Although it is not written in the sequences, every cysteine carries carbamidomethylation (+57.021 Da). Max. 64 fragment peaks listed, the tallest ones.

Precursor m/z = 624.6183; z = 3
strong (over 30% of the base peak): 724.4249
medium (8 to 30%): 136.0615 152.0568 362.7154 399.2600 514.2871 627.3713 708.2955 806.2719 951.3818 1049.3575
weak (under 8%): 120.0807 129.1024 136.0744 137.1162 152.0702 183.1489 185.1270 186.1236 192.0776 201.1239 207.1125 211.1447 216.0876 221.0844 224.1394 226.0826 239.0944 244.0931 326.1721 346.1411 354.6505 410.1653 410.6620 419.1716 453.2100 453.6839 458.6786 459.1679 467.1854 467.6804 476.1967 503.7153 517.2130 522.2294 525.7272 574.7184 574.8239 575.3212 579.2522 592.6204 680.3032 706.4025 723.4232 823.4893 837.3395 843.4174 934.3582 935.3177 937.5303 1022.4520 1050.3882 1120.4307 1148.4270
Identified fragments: 185.1270 is y(1), 399.2600 is y(3), 514.2871 is y(4), 627.3713 is y(5), 724.4249 is y(6), 362.7154 is y(6)++, 823.4893 is y(7), 937.5303 is y(8), 224.1394 is b(2), 453.2100 is b(4), 806.2719 is b(7), 935.3177 is b(8), 1049.3575 is b(9), 1148.4270 is b(10), 574.7184 is b(10)++, 207.1125 is b(2)-NH3, 522.2294 is b(5)-H3PO4, 579.2522 is b(6)-H3PO4, 708.2955 is b(7)-H3PO4, 354.6505 is b(7)-H3PO4++, 837.3395 is b(8)-H3PO4, 419.1716 is b(8)-H3PO4++, 951.3818 is b(9)-H3PO4, 476.1967 is b(9)-H3PO4++, 525.7272 is b(10)-H3PO4++, 1120.4307 is a(10), 183.1489 is internal PL-CO, 211.1447 is internal PL, 226.0826 is internal EN-H2O, 244.0931 is internal EN, 326.1721 is internal PLD
Ranked matches: {"GR(+10)NDS(ph)GEENVPLDLTR(+10)": "firm, 99%"}
Mods: a heavy SILAC label on R2, phosphorylation on S5 and a heavy SILAC label on R16 | Molecular formula: C59[13C]12H119N16[15N]8O32P | Theoretical neutral mass: 1870.8325 Da | Mass error: +0.3 ppm | Protein: Rapamycin-insensitive companion of mTOR (RICTOR, Q6R327) | Precursor neutral mass: 1870.833 Da | Order not fixed by the main ion series: G1-R2, N3-D4, S5-E7, L14-T15

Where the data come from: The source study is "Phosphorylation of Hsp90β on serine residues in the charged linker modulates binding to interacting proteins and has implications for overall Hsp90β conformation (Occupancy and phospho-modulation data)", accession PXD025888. Taxonomy: Homo sapiens. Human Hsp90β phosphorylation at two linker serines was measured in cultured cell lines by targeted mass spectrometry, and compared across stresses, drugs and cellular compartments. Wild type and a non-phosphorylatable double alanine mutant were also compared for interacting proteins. Data were collected on Orbitrap Fusion.